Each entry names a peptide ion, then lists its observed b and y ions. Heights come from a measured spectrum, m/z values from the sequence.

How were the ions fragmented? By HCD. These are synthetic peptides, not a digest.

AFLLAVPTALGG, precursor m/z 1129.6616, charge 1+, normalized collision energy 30
515.282=100(y6)  516.318=72(b5)  332.197=38(b3)  445.281=37(b4)  615.386=21(b6)  614.351=12(y7)  219.113=10(b2)  317.182=5(y4)
246.145=3(y3)  418.230=2(y5)  884.524=2(b9)  813.487=1(b8)

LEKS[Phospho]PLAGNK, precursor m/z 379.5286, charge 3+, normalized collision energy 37
389.214=100(y4)  147.113=54(y1)  318.177=50(y3)  261.156=31(y2)  599.351=25(y6)  502.298=15(y5)  243.134=9(b2)  195.111=3(y4^2)
371.229=3(b3)

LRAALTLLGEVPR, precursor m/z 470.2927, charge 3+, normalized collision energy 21
557.304=100(y5)  739.482=61(b7)  626.398=20(b6)  670.388=20(y6)  335.698=15(y6^2)  500.283=12(y4)  370.245=11(b7^2)  371.240=9(y3)
272.172=5(y2)  426.787=5(b8^2)  525.351=3(b5)  852.567=3(b8)  279.156=2(y5^2)  313.703=2(b6^2)  392.240=2(y7^2)  455.298=2(b9^2)
783.472=2(y7)

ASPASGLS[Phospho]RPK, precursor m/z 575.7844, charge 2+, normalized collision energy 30
496.750=100(y9^2)  824.403=16(y7)  159.076=8(b2)  540.266=8(y10^2)  256.129=7(b3)  737.371=7(y6)  992.492=7(y9)  244.166=6(y2)
147.113=5(y1)  400.267=4(y3)  327.166=3(b4)  412.705=3(y7^2)  414.198=3(b5)

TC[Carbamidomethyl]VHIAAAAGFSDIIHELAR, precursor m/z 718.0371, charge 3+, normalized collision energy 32
625.342=100(y5)  738.426=72(y6)  498.213=55(b4)  1053.569=43(y9)  313.174=41(y5^2)  488.283=41(y4)  771.407=39(y15^2)  611.297=37(b5)
952.467=36(b10)  262.086=28(b2)  824.408=28(b8)  966.537=27(y8)  753.371=24(b7)  851.510=24(y7)  896.479=24(y17^2)  682.334=21(b6)
895.445=21(b9)  369.716=19(y6^2)  664.852=19(y12^2)  1257.659=19(y11)  359.240=17(y3)  527.288=17(y9^2)  629.333=17(y11^2)  700.370=17(y13^2)
735.889=17(y14^2)  175.119=16(y1)  1301.594=16(b13)  827.949=15(y16^2)  246.156=12(y2)  426.259=11(y7^2)  600.822=11(y10^2)  476.737=9(b10^2)
651.301=9(b13^2)  1200.637=9(y10)  361.154=8(b3)  1328.696=8(y12)  483.772=7(y8^2)  377.189=5(b7^2)  412.708=5(b8^2)  1099.535=5(b11)
448.226=4(b9^2)  593.787=4(b12^2)  832.914=4(b16^2)  946.013=4(y18^2)  1399.733=4(y13)  1541.807=4(y15)  550.271=3(b11^2)  1414.678=3(b14)
1527.762=1(b15)

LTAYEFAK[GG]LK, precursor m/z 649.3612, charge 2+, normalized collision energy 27
1083.583=100(y8)  849.483=76(y6)  1012.546=73(y7)  720.440=67(y5)  215.139=36(b2)  573.372=28(y4)  592.819=19(y9^2)  502.335=18(y3)
1184.631=18(y9)  542.295=15(y8^2)  506.777=12(y7^2)  260.197=11(y2)  147.113=9(y1)  286.176=8(b3)  578.282=6(b5)  1038.526=6(b8)
449.239=5(b4)  1151.609=4(b9)  725.350=2(b6)  796.388=2(b7)  425.245=1(y6^2)

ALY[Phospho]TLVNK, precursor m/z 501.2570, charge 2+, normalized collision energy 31
817.386=100(y6)  261.156=59(y2)  465.738=51(y7^2)  185.128=31(b2)  574.356=31(y5)  360.224=25(y3)  428.158=21(b3)  529.206=17(b4)
147.113=16(y1)  473.308=14(y4)  930.470=10(y7)  642.290=8(b5)  741.358=2(b6)

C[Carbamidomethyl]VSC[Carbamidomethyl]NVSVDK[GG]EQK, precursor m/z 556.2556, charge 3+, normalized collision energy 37
947.479=100(y7)  761.379=81(y5)  860.447=44(y6)  260.106=42(b2)  621.212=35(b5)  646.352=35(y4)  147.113=28(y1)  347.138=27(b3)
404.214=14(y3)  275.171=13(y2)  507.169=11(b4)  1046.548=8(y8)  720.280=7(b6)

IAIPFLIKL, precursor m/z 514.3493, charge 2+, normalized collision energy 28
730.486=100(y6)  185.128=96(b2)  365.747=51(y6^2)  260.197=20(y2)  422.289=20(y7^2)  843.570=18(y7)  298.213=15(b3)  914.607=13(y8)
373.281=9(y3)  655.418=7(b6)  486.365=6(y4)  633.433=6(y5)  542.334=5(b5)  132.102=2(y1)

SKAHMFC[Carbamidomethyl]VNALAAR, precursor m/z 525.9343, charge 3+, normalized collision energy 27
615.357=100(y6)  430.277=72(y4)  501.314=70(y5)  317.193=63(y3)  431.689=58(b7^2)  538.244=35(b9^2)  481.223=33(b8^2)  573.763=28(b10^2)
714.426=22(y7)  862.370=17(b7)  680.834=12(y12^2)  702.339=12(b6)  961.438=12(b8)  175.119=11(y1)  424.230=11(b4)  351.673=10(b6^2)
555.271=10(b5)  874.456=10(y8)  246.156=9(y2)  511.266=7(y9^2)  216.134=5(b2)  630.305=5(b11^2)  308.182=4(y6^2)  437.732=4(y8^2)
645.316=4(y11^2)  215.642=3(y4^2)  1021.525=3(y9)  1146.518=3(b10)  287.171=2(b3)  357.716=2(y7^2)  1075.481=2(b9)  1152.565=2(y10)
251.161=1(y5^2)  278.139=1(b5^2)  576.786=1(y10^2)

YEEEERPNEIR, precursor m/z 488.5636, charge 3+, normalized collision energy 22
586.289=100(y9^2)  650.810=33(y10^2)  293.113=19(b2)  521.767=11(y8^2)  457.246=7(y7^2)  288.203=3(y2)  392.725=2(y6^2)  422.156=2(b3)
628.341=1(y5)

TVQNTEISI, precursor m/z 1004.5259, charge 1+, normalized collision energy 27
673.315=100(b6)  544.273=69(b5)  786.399=55(b7)  329.182=54(b3)  443.225=46(b4)  201.123=22(b2)  804.410=16(y7)  873.431=12(b8)
219.134=6(y2)  332.218=6(y3)  562.308=6(y5)  676.351=6(y6)